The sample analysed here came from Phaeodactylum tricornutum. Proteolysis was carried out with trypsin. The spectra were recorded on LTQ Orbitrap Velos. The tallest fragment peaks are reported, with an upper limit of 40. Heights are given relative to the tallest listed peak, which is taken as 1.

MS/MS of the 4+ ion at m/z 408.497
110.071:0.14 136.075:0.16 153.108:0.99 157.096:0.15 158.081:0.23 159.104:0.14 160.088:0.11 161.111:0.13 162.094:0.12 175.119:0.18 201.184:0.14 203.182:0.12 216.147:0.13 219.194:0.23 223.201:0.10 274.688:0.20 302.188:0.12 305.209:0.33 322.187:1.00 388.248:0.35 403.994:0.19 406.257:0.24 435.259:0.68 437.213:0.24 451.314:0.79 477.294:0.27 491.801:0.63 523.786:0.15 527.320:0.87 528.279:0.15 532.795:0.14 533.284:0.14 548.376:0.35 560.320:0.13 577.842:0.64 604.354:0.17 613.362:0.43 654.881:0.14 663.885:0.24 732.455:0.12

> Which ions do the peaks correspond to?
175.119 y1, 322.187 y2, 437.213 y3, 435.259 y4(2+), 491.801 y5(2+), 527.320 y6(2+), 577.842 y7(2+), 613.362 y8(2+), 406.257 b1, 477.294 b2, 604.354 y8-H2O(2+), 403.994 precursor-H2O(4+), 732.455 internal AIK(itraq8)D, 305.209 whole tag

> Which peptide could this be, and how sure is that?
(itraq8)-TATAIK(itraq8)DFR
Conf.: almost certain, 99%

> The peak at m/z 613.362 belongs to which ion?
At m/z 613.362 the ion is y8(2+), which denotes the last 8 residues (ATAIKDFR), charge 2+.

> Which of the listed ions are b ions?
b1 and b2.